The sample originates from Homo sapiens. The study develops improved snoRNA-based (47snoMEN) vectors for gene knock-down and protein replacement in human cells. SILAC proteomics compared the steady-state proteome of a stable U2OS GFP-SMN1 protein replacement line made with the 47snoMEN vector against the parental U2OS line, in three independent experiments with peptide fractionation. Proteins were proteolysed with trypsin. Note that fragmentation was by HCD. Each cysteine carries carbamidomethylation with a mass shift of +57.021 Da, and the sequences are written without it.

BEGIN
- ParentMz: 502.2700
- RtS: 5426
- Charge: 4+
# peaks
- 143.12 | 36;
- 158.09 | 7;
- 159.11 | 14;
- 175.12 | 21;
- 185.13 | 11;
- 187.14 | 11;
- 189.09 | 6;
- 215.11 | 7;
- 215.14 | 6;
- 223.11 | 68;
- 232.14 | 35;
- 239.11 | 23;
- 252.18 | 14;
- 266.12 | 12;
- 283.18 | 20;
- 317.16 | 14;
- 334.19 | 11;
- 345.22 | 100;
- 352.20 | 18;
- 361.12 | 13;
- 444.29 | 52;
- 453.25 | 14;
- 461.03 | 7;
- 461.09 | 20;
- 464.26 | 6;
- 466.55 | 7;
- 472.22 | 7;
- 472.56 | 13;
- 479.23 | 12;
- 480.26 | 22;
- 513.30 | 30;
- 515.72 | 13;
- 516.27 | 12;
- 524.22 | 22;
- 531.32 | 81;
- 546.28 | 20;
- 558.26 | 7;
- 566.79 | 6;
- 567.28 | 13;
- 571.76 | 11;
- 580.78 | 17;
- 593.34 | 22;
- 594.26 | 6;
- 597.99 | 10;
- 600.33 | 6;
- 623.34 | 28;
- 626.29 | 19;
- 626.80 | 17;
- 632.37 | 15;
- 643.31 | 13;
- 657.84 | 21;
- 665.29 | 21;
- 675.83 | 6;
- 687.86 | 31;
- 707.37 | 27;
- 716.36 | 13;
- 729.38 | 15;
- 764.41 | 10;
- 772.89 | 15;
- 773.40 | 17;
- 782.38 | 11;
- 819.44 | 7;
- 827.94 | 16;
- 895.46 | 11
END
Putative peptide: ITHQIVDRPGQQ(+0.98)TSVIGR
Chance of being right: 0.80
Alternatives: ITHQIVDRPGQ(+0.98)QTSVIGR, probability 0.10
Too few site-determining ions to place the modification firmly.
Organism: Homo sapiens
Matched peaks (first sequence): 175.12 y1, 232.14 y2, 345.22 y3, 444.29 y4, 531.32 y5, 632.37 y6, 600.33 y11 2+, 657.84 y12 2+, 827.94 y15 2+, 597.99 y16 3+, 215.14 b2, 352.20 b3, 480.26 b4, 593.34 b5, 623.34 b11 2+, 687.86 b12 2+, 158.09 y1-NH3, 215.11 y2-NH3, 819.44 y15-NH3 2+, 334.19 b3-H2O, 729.38 b13-H2O 2+, 772.89 b14-H2O 2+, 187.14 a2, 189.09 internal TS, 239.11 internal TH, 266.12 internal HQ, 773.40 b14-H2O 2+ isotope